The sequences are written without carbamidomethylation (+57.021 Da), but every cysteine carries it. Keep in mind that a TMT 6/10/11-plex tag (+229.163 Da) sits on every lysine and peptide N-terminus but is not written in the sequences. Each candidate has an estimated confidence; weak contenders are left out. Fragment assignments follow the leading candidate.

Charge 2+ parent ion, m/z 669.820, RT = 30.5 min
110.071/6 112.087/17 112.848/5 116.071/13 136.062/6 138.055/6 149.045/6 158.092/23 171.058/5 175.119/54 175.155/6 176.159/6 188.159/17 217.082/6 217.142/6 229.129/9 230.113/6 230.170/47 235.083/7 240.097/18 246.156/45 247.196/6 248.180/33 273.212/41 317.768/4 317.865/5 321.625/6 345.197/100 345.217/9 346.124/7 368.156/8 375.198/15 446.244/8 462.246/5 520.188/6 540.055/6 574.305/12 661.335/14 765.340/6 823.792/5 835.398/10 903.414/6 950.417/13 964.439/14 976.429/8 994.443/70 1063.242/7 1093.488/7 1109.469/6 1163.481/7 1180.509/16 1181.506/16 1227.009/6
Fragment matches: 112.087 [immonium R-NH3], 158.092 [y1-NH3], 175.119 [y1], 217.082 [internal-SE], 229.129 [y2-NH3], 230.113 [internal-TQ], 230.170 [cleaved tag], 246.156 [y2], 345.197 [b1], 346.124 [internal-SEE], 375.198 [y3], 446.244 [b2], 574.305 [b3], 661.335 [b4], 765.340 [y7], 835.398 [b6], 964.439 [b7], 976.429 [y9-H2O], 994.443 [y9], 1093.488 [b8]
Potential peptides:
1. N(+0.98)TQSSSEEAR [0.99]
PTMs: deamidation on N1 | Chemical formula: C49[13C]4H88N15[15N]O24 | Intensity explained: 60% | Bonds covered: 8 of 9 | From protein: NBAS subunit of NRZ tethering complex (NBAS, A2RRP1) | Position in protein: 1064-1073 | Organism: Homo sapiens

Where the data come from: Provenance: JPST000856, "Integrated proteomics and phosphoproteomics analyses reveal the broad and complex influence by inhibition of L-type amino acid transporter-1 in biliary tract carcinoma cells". The sample material stems from Homo sapiens. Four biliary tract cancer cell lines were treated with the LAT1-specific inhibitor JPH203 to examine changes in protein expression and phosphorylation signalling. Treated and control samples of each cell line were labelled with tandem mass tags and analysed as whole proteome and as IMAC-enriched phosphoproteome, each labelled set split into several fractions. Recorded for this sample: strain: KKU-213; material: biliary tract cancer cells; extract: whole proteome. Digestion: trypsin. What were the spectra measured on? Q Exactive.